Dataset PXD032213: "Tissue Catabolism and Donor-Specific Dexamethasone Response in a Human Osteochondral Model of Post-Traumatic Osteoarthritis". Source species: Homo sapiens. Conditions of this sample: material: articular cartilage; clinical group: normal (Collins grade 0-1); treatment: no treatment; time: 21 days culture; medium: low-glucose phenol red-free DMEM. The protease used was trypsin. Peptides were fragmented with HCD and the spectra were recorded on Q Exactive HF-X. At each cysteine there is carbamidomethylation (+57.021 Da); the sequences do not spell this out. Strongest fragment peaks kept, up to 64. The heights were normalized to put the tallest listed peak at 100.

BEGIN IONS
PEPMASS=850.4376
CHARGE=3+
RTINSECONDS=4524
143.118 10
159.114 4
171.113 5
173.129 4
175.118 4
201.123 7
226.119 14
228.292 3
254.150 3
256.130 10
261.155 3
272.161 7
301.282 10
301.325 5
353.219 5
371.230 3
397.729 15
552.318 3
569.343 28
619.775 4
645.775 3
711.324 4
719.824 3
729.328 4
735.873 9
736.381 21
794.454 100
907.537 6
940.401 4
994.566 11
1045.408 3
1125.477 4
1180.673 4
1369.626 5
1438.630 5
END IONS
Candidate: AVTVETSDHDNSLSVSIPQPSPLR, probable
Modifications: none; Molecular formula: C108H177N31O40; Matched intensity: 74%; Bond coverage: 9 of 23; From protein: Aggrecan core protein (ACAN, P16112); Residues: 17-40; Specificity: one end was not made by the enzyme
Assigned peaks:
143.118: a2
171.113: b2
173.129: internal VT-CO
175.118: y1
201.123: internal VT
226.119: internal PQ
254.150: b3-H2O
272.161: b3
353.219: b4-H2O
371.230: b4
397.729: y7++
552.318: y5-NH3
569.343: y5
619.775: b12-H2O++
719.824: b14-H2O++
794.454: y7
907.537: y8
994.566: y9
1180.673: y11
1369.626: b13
1438.630: b14-H2O